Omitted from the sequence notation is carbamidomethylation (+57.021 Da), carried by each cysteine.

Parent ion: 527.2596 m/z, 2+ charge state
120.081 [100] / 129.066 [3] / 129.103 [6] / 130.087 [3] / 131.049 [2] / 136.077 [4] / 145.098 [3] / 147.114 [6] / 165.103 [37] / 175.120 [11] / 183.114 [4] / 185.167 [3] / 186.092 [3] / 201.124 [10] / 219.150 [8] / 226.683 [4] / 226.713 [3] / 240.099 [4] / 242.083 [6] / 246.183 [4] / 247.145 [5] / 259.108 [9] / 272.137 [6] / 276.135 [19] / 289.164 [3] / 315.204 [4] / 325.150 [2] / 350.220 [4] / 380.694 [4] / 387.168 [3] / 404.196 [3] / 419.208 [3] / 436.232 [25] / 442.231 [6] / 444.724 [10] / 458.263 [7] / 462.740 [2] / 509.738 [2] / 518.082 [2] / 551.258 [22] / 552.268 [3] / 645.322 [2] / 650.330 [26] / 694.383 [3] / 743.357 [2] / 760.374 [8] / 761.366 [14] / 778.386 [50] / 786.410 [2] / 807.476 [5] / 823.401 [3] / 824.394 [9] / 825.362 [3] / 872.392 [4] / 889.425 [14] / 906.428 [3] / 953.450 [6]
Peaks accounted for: 175.120 = y1, 289.164 = y2, 436.232 = y3, 551.258 = y4, 650.330 = y5, 778.386 = y6, 276.135 = b2, 404.196 = b3, 272.137 = y2-NH3, 419.208 = y3-NH3, 760.374 = y6-H2O, 761.366 = y6-NH3, 380.694 = y6-H2O²⁺, 889.425 = y7-NH3, 444.724 = y7-H2O²⁺, 259.108 = b2-NH3, 387.168 = b3-NH3, 120.081 = F immonium
Best hit: FQQVDFNR (almost certain, 99%)
Mods: none
Molecular formula: C47H68N14O14
Error: +0.7 ppm
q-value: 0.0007
Protein's organism: Homo sapiens
Measured neutral mass: 1052.505 Da
Stretches of unproven order: F1-Q2

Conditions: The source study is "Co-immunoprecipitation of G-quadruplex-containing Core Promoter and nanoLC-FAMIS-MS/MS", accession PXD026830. Organism(s): Homo sapiens. The study asks how G-quadruplex structures in core promoter DNA influence transcription by identifying nuclear proteins that bind a biotin-labeled G4-forming core promoter DNA. Pull-downs with HEK293T nuclear extract were done with or without the G4-stabilizing ligand TMPyP4 (20 µM). Experimental condition: strain: HEK293T; material: nuclear extract; extract: pull-down with biotinylated G4-containing core promoter DNA; treatment: vehicle (DMSO). For digestion, trypsin was used. Setup: Orbitrap Exploris 480, HCD.